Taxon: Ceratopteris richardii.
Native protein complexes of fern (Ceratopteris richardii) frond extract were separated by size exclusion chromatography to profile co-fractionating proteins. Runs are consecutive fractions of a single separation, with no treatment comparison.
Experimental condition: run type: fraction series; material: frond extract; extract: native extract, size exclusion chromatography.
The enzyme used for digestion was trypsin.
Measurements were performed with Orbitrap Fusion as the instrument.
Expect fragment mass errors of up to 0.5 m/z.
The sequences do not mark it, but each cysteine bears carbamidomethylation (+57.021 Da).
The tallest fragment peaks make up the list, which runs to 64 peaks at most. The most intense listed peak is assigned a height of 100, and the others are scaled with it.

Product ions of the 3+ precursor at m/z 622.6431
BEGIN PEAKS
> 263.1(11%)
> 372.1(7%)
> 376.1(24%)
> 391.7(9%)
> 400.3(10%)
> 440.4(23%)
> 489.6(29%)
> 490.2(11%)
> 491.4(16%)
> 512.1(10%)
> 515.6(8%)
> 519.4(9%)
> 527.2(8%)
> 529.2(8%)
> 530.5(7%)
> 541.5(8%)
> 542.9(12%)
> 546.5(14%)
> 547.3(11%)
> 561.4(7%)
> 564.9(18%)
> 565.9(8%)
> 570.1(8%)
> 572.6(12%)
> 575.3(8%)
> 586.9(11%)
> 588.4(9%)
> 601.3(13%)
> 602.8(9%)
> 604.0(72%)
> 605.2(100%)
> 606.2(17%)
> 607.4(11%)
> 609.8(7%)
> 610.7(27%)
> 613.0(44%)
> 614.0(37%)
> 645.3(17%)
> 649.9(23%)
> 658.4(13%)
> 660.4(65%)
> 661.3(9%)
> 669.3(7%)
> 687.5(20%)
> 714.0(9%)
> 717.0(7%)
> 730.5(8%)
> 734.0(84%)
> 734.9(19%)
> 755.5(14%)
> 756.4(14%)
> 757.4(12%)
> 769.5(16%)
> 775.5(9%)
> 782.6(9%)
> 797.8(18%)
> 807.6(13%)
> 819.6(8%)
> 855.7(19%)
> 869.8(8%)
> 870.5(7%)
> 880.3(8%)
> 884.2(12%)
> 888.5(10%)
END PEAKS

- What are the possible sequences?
  1. VGDGAFLDLVPHPDGSNR (0.99)

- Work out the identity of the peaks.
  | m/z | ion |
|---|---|
| 734.0 | y13^2 |
| 604.0 | y11^2 |
| 660.4 | b7 or y12^2 |
| 376.1 | y3 |
| 855.7 | y16^2 |
| 645.3 | y6 |
| 769.5 | y14^2 |
| 546.5 | y10^2 |
| 884.2 | y17^2 |
| 542.9 | b11^2 |
| 888.5 | b9 |
| 400.3 | b5 |
| 775.5 | b8 |
| 782.6 | y7 |
| 529.2 | b6-H2O |
| 870.5 | b9-H2O |

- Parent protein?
  Glucose/Sorbosone dehydrogenase domain-containing protein (KP509_27G037200, A0A8T2RI07), residues 211 to 228.

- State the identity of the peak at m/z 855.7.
  The signal at m/z 855.7 corresponds to y16^2, namely the last 16 residues (DGAFLDLVPHPDGSNR), charge 2+.

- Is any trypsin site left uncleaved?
  None were missed.